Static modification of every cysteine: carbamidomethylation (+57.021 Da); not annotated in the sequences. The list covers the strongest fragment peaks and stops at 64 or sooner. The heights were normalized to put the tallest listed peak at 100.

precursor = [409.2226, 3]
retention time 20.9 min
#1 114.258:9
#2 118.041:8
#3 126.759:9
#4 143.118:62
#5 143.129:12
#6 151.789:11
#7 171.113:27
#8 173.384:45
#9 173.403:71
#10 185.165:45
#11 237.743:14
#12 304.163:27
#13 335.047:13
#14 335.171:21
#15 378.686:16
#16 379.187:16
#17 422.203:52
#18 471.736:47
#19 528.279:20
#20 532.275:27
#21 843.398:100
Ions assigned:
| m/z | ion |
|---|---|
| 843.398 | y7 |
| 143.118 | a2 |
| 422.203 | y7++ |
| 471.736 | y8++ |
| 532.275 | y4 |
| 171.113 | b2 |
| 304.163 | y2 |
| 335.171 | y5++ |
| 528.279 | y9++ |
| 378.686 | y6++ |
Call: AVIVSSHVEER
Confidence: high
Runners-up: n/a
Theoretical neutral mass: 1224.6463 Da
Explained intensity: 61%
Species: Ferrimicrobium acidiphilum
Precursor neutral mass: 1224.646 Da
Stretches of unproven order: A1-V2, V8-E9, E10-R11

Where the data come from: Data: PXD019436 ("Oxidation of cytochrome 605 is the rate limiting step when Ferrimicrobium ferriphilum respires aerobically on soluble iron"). The biological source of the sample is Ferrimicrobium acidiphilum DSM 19497. Sample conditions: run type: fraction series; strain: DSM 19497; material: cells; fraction: basic reverse phase fraction 04. The proteins underwent trypsin digestion. The measurements used Orbitrap Fusion as the mass spectrometer and HCD for fragmentation.